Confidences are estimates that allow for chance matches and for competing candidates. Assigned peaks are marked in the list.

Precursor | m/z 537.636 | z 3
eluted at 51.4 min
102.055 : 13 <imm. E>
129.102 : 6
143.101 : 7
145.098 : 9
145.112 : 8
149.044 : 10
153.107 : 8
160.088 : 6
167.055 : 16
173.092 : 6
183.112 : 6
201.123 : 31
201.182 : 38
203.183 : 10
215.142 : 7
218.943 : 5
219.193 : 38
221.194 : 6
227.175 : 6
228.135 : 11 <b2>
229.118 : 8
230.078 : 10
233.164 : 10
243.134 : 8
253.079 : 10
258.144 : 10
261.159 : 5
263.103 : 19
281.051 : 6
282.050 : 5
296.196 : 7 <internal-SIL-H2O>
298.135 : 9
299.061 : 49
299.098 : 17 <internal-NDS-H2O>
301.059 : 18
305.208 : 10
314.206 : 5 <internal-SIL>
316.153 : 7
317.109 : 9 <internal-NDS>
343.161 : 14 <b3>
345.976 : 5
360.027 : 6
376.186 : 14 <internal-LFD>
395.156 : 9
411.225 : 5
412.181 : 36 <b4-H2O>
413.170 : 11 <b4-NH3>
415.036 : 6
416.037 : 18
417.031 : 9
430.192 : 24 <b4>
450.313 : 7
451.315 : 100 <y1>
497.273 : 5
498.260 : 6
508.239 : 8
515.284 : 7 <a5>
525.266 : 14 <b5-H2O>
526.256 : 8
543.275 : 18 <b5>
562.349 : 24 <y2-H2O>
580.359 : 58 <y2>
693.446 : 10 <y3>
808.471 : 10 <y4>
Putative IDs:
#1 INDSILFDLEK(itraq8) (confidence 99%)
Chemical formula: C66[13C]7H119N16[15N]O23 | Theoretical neutral mass: 1609.8870 Da | Share of listed intensity explained: 45% | Protein: 40S ribosomal protein S4 (C7M84_008122, A0A3R7MZN0) | Location: 156-166 | Observed mass: 1609.886 Da

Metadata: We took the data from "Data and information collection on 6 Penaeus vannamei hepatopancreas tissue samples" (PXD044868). Derived from Penaeus vannamei. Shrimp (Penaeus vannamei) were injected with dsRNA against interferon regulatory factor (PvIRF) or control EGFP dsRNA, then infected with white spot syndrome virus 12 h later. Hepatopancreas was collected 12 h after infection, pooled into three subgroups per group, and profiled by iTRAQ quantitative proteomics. Proteins were digested with trypsin. MS/MS acquired on Q Exactive HF.